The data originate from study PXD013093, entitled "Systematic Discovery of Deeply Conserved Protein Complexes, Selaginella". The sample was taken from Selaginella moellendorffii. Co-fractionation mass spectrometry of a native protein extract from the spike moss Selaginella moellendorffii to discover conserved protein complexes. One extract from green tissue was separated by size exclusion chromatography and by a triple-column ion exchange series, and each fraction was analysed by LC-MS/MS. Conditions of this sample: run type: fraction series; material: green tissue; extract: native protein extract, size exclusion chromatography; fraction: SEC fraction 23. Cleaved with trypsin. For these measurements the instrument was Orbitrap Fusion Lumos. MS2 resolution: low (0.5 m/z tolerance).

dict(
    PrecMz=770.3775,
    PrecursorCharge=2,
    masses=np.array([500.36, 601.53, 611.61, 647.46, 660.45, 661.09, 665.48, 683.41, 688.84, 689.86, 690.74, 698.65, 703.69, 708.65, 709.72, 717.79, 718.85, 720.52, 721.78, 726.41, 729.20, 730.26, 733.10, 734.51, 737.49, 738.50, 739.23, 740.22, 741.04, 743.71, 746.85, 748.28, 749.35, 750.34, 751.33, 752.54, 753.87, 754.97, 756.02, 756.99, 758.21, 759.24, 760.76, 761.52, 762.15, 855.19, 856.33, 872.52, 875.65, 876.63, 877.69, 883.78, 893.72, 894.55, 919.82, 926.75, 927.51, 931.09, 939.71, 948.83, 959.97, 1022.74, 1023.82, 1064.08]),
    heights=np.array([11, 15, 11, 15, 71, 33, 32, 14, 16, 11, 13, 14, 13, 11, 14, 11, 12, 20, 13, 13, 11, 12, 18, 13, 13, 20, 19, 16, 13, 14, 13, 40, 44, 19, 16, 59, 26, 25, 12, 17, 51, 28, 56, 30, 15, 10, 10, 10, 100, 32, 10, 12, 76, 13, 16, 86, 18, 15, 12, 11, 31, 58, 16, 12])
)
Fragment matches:
875.65	y(9)+
1022.74	y(10)+
660.45	y(13)++
665.48	b(6)+
500.36	b(5)-H2O+
647.46	b(6)-H2O+ or y(6)-NH3+
1023.82	y(10)+ iso1
First choice: YGPSLM[Oxidation]PGGAVEAFK, probability 98%
Mods: oxidation on M6
Molecular formula: C70H106N16O21S
Mass error: -2.3 ppm
Share of listed intensity explained: 20%
Bonds covered: 3 of 14
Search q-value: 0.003
Source protein: 6-phosphogluconate dehydrogenase, decarboxylating (SELMODRAFT_168478, D8R545)
Residues: 145-159
Protein's organism: Selaginella moellendorffii
Measured neutral mass: 1538.740 Da
Order not shown by the fragments: Y1-G2, P3-L5, P7-K15